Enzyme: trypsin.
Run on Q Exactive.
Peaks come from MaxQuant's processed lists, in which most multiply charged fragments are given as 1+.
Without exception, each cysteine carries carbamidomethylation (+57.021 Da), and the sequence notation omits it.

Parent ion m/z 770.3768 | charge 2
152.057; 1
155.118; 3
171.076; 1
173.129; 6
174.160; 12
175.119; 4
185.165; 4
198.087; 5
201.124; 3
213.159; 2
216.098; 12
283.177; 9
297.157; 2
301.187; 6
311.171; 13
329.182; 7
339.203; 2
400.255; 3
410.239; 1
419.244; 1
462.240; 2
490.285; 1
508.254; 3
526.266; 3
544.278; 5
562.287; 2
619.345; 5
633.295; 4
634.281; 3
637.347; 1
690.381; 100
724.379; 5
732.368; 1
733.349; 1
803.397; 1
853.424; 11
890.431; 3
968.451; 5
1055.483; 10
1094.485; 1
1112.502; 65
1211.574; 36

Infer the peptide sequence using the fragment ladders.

Since the precursor at m/z 770.3768 has charge 2+, its neutral mass is 1538.739 Da.

y ladder from the C-terminus, baseline water + proton = 19.018:
y1 175.119: +156.101 = R
y3 419.244: +244.125 = perhaps F + P, or L/I + M (order unknown)
y4 490.285: +71.041 = A
y5 637.347: +147.062 = F
y6 724.379: +87.032 = S
y7 853.424: +129.045 = E
y8 968.451: +115.027 = D
y9 1055.483: +87.032 = S
y10 1112.502: +57.019 = G
y11 1211.574: +99.072 = V
From: last y ion; to: whole peptide (MH+); difference: 328.17 = unidentified residues

In the b series, reading runs from the N-terminus and begins at a proton (1.007):
b(n) 216.098: +215.091 = perhaps N + T, or Q + S (order unknown)
b(n) 329.182: +113.084 = L/I

What the steps support is <gap 215.091>LVGSDESFA<gap 244.125>R; they leave the rest open. Leu and Ile weigh the same, so both are written L.

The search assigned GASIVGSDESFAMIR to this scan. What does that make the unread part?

215.091 Da is GAS, whose residues add up to 215.091.
244.125 Da is MI, whose residues add up to 244.125.
Calculated mass 1538.740 Da; observed 1538.739 Da.

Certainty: 99%
Peak labels: 173.129 = int SI-CO; 175.119 = y1; 185.165 = int IV-CO; 198.087 = b3-H2O; 201.124 = int SI; 213.159 = int IV; 216.098 = b3; 301.187 = a4; 311.171 = b4-H2O; 329.182 = b4; 410.239 = b5-H2O; 419.244 = y3; 490.285 = y4; 637.347 = y5; 724.379 = y6; 733.349 = y14-NH3²⁺; 853.424 = y7; 968.451 = y8; 1055.483 = y9; 1094.485 = y10-H2O; 1112.502 = y10; 1211.574 = y11